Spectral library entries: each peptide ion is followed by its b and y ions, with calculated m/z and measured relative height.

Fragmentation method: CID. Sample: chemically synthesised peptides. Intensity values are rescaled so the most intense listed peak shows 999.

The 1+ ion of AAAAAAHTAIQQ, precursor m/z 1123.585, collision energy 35
356.193	9	b5
388.219	2	y3
427.230	22	b6
459.256	4	y4
560.304	14	y5
564.289	168	b7
665.337	288	b8
697.363	175	y6
736.374	414	b9
768.400	81	y7
839.437	40	y8
849.458	999	b10
910.474	48	y9
977.516	919	b11
981.511	63	y10
1052.548	5	y11

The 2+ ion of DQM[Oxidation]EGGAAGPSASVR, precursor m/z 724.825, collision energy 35
244.093	28	b2
274.187	22	y2
337.185	1	y7^2
361.219	127	y3
391.128	45	b3
408.222	1	y9^2
432.257	48	y4
436.733	1	y10^2
465.244	1	y11^2
519.289	16	y5
520.171	63	b4
577.192	37	b5
603.283	205	y13^2
616.341	368	y6
634.214	42	b6
667.312	68	y14^2
673.363	999	y7
705.251	180	b7
744.400	579	y8
776.288	368	b8
815.437	204	y9
833.309	153	b9
872.458	146	y10
929.480	273	y11
930.362	86	b10
1017.394	28	b11
1058.522	139	y12
1088.431	97	b12
1175.463	23	b13
1205.558	46	y13
1274.532	45	b14
1333.616	1	y14

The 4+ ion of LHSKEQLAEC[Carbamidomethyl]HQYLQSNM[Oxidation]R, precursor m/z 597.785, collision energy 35
169.595	4	b3^2
175.119	19	y1
199.111	9	b5^3
233.642	5	b4^2
251.150	260	b2
262.118	15	y4^2
279.492	6	b7^3
298.164	14	b5^2
303.171	11	b8^3
322.154	29	y2
326.148	29	y5^2
338.182	29	b3
346.186	17	b9^3
362.193	35	b6^2
382.690	32	y6^2
398.189	41	y9^3
399.529	19	b10^3
418.735	30	b7^2
436.197	73	y3
445.215	63	b11^3
451.533	123	y10^3
454.253	61	b8^2
464.221	35	y7^2
466.277	38	b4
487.902	547	b12^3
494.547	23	y11^3
518.226	52	y12^3
523.229	387	y4
528.251	97	y8^2
542.256	620	b13^3
579.951	675	b14^3
622.637	50	b15^3
641.621	26	y15^3
651.288	333	y5
651.648	333	b16^3
667.320	194	b11^2
676.795	249	y10^2
684.319	66	y16^3
689.662	46	b17^3
713.330	999	y17^3
723.378	96	b6
731.349	225	b12^2
741.317	140	y11^2
759.016	182	y18^3
764.372	190	y6
776.835	250	y12^2
812.880	238	b13^2
836.462	21	b7
869.422	170	b14^2
897.406	8	y14^2
907.500	18	b8
927.435	168	y7
933.452	28	b15^2
961.928	38	y15^2
976.968	13	b16^2
1036.542	17	b9
1055.494	28	y8
1069.491	1	y17^2
1192.553	1	y9
1196.573	5	b10
1333.632	1	b11

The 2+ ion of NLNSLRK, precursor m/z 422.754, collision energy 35
147.113	32	y1
228.134	212	b2
252.169	3	y4^2
303.214	42	y2
309.190	99	y5^2
342.177	45	b3
349.701	20	b6^2
365.732	279	y6^2
416.298	58	y3
429.209	5	b4
503.330	247	y4
542.293	5	b5
617.373	999	y5
698.394	106	b6
730.457	22	y6